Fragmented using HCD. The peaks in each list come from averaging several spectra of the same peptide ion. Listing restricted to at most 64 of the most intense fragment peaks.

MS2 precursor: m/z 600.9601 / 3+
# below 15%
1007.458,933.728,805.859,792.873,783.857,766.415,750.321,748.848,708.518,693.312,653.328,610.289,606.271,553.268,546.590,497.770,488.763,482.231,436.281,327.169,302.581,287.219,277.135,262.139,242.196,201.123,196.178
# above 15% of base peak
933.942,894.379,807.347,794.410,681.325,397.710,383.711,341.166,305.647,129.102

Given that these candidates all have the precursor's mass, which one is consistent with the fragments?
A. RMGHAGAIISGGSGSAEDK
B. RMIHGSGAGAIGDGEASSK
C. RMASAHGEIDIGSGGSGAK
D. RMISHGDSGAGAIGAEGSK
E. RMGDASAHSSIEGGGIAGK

Answer: A
Matched fragment ions of the b and y series: 17 for A, 3 for B, 0 for C, 1 for D and 0 for E.

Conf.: 0.99
Fragment ions:
- 129.102: y1-H2O
- 201.123: int IS
- 262.139: y2
- 277.135: b5^2
- 305.647: b6^2
- 341.166: b7^2
- 397.710: b8^2
- 482.231: b4
- 488.763: b10-H2O^2
- 497.770: b10^2
- 553.268: b5
- 606.271: y6
- 610.289: b6
- 653.328: a7
- 681.325: b7
- 693.312: y7
- 748.848: y17-NH3^2
- 750.321: y8
- 766.415: a8
- 794.410: b8
- 807.347: y9
- 894.379: y10
- 1007.458: y11